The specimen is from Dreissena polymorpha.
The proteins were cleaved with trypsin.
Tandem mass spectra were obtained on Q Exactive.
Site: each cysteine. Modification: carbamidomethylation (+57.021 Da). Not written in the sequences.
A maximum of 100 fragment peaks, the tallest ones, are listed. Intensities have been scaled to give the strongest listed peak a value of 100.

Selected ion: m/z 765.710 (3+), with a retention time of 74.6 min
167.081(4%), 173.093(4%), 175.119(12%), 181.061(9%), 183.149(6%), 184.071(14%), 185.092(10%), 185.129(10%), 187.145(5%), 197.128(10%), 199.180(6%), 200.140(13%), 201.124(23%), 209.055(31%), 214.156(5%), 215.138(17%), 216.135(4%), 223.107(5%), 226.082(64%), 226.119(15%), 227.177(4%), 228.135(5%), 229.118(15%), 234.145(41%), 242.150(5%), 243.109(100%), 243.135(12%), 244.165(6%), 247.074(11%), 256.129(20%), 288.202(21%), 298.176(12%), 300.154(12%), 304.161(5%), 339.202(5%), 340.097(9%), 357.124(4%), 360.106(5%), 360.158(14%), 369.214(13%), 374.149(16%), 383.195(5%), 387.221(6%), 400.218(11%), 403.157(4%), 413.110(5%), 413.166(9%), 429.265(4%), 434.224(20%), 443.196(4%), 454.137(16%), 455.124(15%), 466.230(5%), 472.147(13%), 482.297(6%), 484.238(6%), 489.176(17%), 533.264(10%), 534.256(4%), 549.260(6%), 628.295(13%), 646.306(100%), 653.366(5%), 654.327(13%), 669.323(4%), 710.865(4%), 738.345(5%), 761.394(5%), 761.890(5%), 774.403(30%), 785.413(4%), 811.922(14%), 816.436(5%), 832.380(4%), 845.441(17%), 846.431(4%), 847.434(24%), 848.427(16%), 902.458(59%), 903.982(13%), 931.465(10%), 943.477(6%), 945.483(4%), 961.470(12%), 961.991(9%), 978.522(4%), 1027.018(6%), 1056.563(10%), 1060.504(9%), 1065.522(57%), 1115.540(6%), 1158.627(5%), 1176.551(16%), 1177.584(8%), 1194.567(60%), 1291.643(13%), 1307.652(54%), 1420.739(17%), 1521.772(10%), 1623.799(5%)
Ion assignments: 234.145 = y2 +SK | 434.224 = y4 +AE | 549.260 = y5 +D | 646.306 = y6 +P | 774.403 = y7 +K | 845.441 = y8 +A | 902.458 = y9 +G | 1065.522 = y10 +Y | 533.264 = y10 2+ | 1194.567 = y11 +E | 1307.652 = y12 +L | 654.327 = y12 2+ | 1420.739 = y13 +L | 710.865 = y13 2+ | 1521.772 = y14 +T | 761.394 = y14 2+ | 811.922 = y15 2+ +T | 847.434 = y16 2+ +A | 903.982 = y17 2+ +I | 1027.018 = y19 2+ +MD | 243.109 = b2 +NQ | 374.149 = b3 +M | 489.176 = b4 +D | 931.465 = b17 2+ | 216.135 = y2-H2O | 173.093 = y3-H2O 2+ | 628.295 = y6-H2O | 1176.551 = y11-H2O | 226.082 = b2-NH3 | 357.124 = b3-NH3 | 472.147 = b4-NH3 | 185.129 = int(IA) | 187.145 = int(TL-CO) | 197.128 = int(TL-H2O) | 199.180 = int(LL-CO) | 200.140 = int(AK) | 201.124 = int(DI-CO) | 215.138 = int(TL) | 227.177 = int(LL) | 229.118 = int(DI) | 243.135 = int(LE) | 247.074 = int(MD) | 300.154 = int(DIA) | 360.158 = int(MDI) | 387.221 = int(IATT) | 413.166 = int(PDAE) | 761.890 = y14 2+ isotope
Proposed peptide: NQMDIATTLLEYGAKPDAESK
Assignment confidence: 99%
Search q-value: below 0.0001
Source protein: Ankyrin (DPMN_032706, A0A9D4RKC4)
Organism: Dreissena polymorpha
Stretches of unproven order: N1-Q2, A18-E19, S20-K21